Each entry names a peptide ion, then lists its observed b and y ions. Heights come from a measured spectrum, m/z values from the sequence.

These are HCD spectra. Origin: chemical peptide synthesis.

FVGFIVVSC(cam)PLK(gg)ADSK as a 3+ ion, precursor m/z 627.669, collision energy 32
147.113 100 "y(1)", 234.145 320 "y(2)", 247.144 420 "b(2)", 304.166 430 "b(3)", 349.172 100 "y(3)", 420.209 260 "y(4)", 436.745 180 "y(7)++", 451.234 90 "b(4)"
516.761 80 "y(8)++", 560.277 40 "y(9)++", 564.318 110 "b(5)", 609.811 40 "y(10)++", 662.347 330 "y(5)", 762.455 20 "b(7)", 775.431 110 "y(6)", 872.484 999 "y(7)"
1032.514 220 "y(8)", 1119.546 500 "y(9)", 1218.615 280 "y(10)"

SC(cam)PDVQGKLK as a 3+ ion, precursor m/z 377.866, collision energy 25
147.113 60 "y(1)", 248.070 230 "b(2)", 260.197 30 "y(2)", 336.724 30 "y(6)++", 394.237 20 "y(7)++", 442.764 999 "y(8)++", 445.313 100 "y(4)", 460.150 10 "b(4)"
522.779 30 "y(9)++", 573.372 80 "y(5)", 672.440 140 "y(6)", 787.467 140 "y(7)"

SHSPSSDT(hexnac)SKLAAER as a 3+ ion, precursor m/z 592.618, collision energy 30
175.119 70 "y(1)", 225.098 999 "b(2)", 304.162 20 "y(2)", 312.130 509 "b(3)", 344.211 30 "y(6)++", 375.199 50 "y(3)", 446.236 110 "y(4)", 539.791 20 "y(8)++"
559.320 140 "y(5)", 687.415 40 "y(6)", 698.274 50 "b(7)", 732.862 90 "y(12)++", 774.447 40 "y(7)", 776.378 100 "y(13)++", 1078.574 20 "y(8)"

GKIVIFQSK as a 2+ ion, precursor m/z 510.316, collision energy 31
147.113 20 "y(1)", 186.124 999 "b(2)", 234.145 110 "y(2)", 299.208 400 "b(3)", 362.203 100 "y(3)", 398.276 160 "b(4)", 481.805 50 "y(8)++", 509.272 370 "y(4)"
511.360 60 "b(5)", 622.356 529 "y(5)", 658.429 30 "b(6)", 721.424 889 "y(6)", 834.508 839 "y(7)"

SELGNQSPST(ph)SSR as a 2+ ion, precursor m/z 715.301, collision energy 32
175.119 100 "y(1)", 217.082 999 "b(2)", 330.166 160 "b(3)", 349.183 280 "y(3)", 387.187 140 "b(4)", 501.230 170 "b(5)", 629.289 150 "b(6)", 714.282 989 "y(6)"
801.314 849 "y(7)", 813.374 150 "b(8)", 1043.415 150 "y(9)", 1100.437 519 "y(10)"

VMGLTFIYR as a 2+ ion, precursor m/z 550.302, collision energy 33
175.119 40 "y(1)", 231.116 110 "b(2)", 288.138 140 "b(3)", 338.182 30 "y(2)", 401.222 20 "b(4)", 451.266 40 "y(3)", 598.335 110 "y(4)", 699.382 330 "y(5)"
812.466 70 "y(6)", 869.488 999 "y(7)", 1000.528 200 "y(8)"

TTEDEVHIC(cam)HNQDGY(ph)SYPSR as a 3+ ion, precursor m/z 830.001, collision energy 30
203.103 310 "b(2)", 359.204 180 "y(3)", 576.215 130 "b(5)", 609.299 180 "y(5)", 611.761 110 "b(10)++", 732.812 150 "b(12)++", 782.288 170 "y(12)++", 790.326 440 "b(13)++"
812.342 500 "b(7)", 838.830 140 "y(13)++", 907.359 999 "y(14)++", 909.350 579 "y(7)", 956.893 350 "y(15)++", 1021.415 130 "y(16)++", 1024.377 390 "y(8)", 1078.928 430 "y(17)++"
1085.457 130 "b(9)", 1143.449 490 "y(18)++", 1193.973 160 "y(19)++"

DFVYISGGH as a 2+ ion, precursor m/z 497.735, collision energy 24
156.077 120 "y(1)", 213.098 30 "y(2)", 263.103 769 "b(2)", 270.120 90 "y(3)", 317.153 30 "y(6)++", 357.152 340 "y(4)", 362.171 360 "b(3)", 366.687 70 "y(7)++"
470.236 400 "y(5)", 525.234 70 "b(4)", 633.299 999 "y(6)", 638.318 20 "b(5)", 732.367 460 "y(7)"

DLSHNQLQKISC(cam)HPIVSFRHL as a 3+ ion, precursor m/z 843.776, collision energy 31
229.118 61 "b(2)", 269.161 92 "y(2)", 453.209 92 "b(4)", 484.787 153 "y(8)++", 553.317 61 "y(9)++", 567.252 102 "b(5)", 572.330 41 "y(4)", 632.836 31 "b(11)++"
633.332 51 "y(10)++", 659.362 163 "y(5)", 676.848 112 "y(11)++", 695.311 82 "b(6)", 733.390 112 "y(12)++", 758.431 265 "y(6)", 781.381 296 "b(13)++", 797.438 92 "y(13)++"
808.395 102 "b(7)", 829.907 31 "b(14)++", 861.467 82 "y(14)++", 871.515 122 "y(7)", 886.449 41 "b(15)++", 918.009 102 "y(15)++", 935.983 31 "b(16)++", 936.453 102 "b(8)"
968.568 999 "y(8)", 982.038 71 "y(16)++", 1039.060 204 "y(17)++", 1064.548 31 "b(9)", 1105.626 82 "y(9)", 1107.589 41 "y(18)++", 1131.084 41 "b(19)++", 1151.105 41 "y(19)++"
1177.632 31 "b(10)", 1265.657 31 "y(10)", 1352.689 61 "y(11)", 1465.773 20 "y(12)"

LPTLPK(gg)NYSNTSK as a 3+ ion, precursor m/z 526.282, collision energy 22
147.113 28 "y(1)", 211.144 155 "b(2)", 234.145 28 "y(2)", 312.192 113 "b(3)", 350.169 28 "y(6)++", 382.737 127 "b(6)++", 407.190 28 "y(7)++", 425.276 253 "b(4)"
439.758 99 "b(7)++", 449.235 70 "y(4)", 521.290 84 "b(8)++", 528.259 56 "y(8)++", 536.267 633 "y(5)", 576.786 929 "y(9)++", 633.328 113 "y(10)++", 683.852 464 "y(11)++"
699.331 338 "y(6)", 732.378 999 "y(12)++", 764.466 28 "b(6)", 813.374 281 "y(7)", 1152.564 70 "y(9)"

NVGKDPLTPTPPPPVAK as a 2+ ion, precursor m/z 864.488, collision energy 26
147.113 50 "y(1)", 214.119 220 "b(2)", 271.140 40 "b(3)", 399.235 160 "b(4)", 511.324 60 "y(5)", 514.262 959 "b(5)", 608.377 80 "y(6)", 705.429 699 "y(7)"
724.399 210 "b(7)", 729.422 80 "y(14)++", 757.932 729 "y(15)++", 791.435 90 "b(16)++", 807.467 180 "y(16)++", 825.446 589 "b(8)", 903.530 889 "y(9)", 1004.578 300 "y(10)"
1023.547 240 "b(10)", 1214.714 999 "y(12)", 1329.741 370 "y(13)"

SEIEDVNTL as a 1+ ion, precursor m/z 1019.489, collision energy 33
132.102 10 "y(1)", 217.082 999 "b(2)", 233.150 60 "y(2)", 330.166 739 "b(3)", 347.193 30 "y(3)", 459.209 230 "b(4)", 574.235 490 "b(5)", 673.304 130 "b(6)"
888.395 30 "b(8)"